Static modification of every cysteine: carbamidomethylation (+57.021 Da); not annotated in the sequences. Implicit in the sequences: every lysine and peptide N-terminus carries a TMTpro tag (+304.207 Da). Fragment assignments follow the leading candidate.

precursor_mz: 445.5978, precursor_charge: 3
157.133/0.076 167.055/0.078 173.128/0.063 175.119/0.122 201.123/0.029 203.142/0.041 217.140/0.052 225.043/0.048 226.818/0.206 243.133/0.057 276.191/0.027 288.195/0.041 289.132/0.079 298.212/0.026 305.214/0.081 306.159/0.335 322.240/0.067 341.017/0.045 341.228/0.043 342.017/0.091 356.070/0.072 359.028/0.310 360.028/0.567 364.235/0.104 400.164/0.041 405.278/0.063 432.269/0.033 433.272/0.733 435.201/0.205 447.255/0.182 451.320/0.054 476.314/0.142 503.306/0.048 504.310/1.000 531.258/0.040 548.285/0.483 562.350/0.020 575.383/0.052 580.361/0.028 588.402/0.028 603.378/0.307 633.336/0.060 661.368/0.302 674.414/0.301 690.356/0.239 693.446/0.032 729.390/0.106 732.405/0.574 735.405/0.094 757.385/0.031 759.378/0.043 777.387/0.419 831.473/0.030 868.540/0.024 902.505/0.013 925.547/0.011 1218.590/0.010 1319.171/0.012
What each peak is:
504.310 b2
433.272 b1
732.405 y6
548.285 y4
306.159 y2
603.378 b3
661.368 y5
674.414 b4
435.201 y3
476.314 a2
175.119 y1
305.214 intact tag
289.132 y2-NH3
405.278 a1
243.133 internal LE
575.383 a3
531.258 y4-NH3
831.473 y7
298.212 internal AIL
902.505 y8
Candidates:
  QAVAILEMR | 0.99
Modifications: only the fixed ones; Chemical formula: C52[13C]7H104N14[15N]2O16S; Calculated mass: 1333.7712 Da; Intensity explained: 59%; Bond coverage: 8 of 8; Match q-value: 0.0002; Protein match: DNA gyrase subunit A (gyrA, Q6MRR7); Precursor neutral mass: 1333.772 Da

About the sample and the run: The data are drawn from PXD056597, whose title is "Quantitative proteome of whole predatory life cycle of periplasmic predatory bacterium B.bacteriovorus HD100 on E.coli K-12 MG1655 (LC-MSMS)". Biological source: Bdellovibrio bacteriovorus HD100. Recorded for this sample: strain: HD100 and K-12 MG1655; material: cell pellet; genotype: wild type; medium: Ca/HEPES buffer. Digested with trypsin. The instrument in this experiment was Orbitrap Fusion Lumos.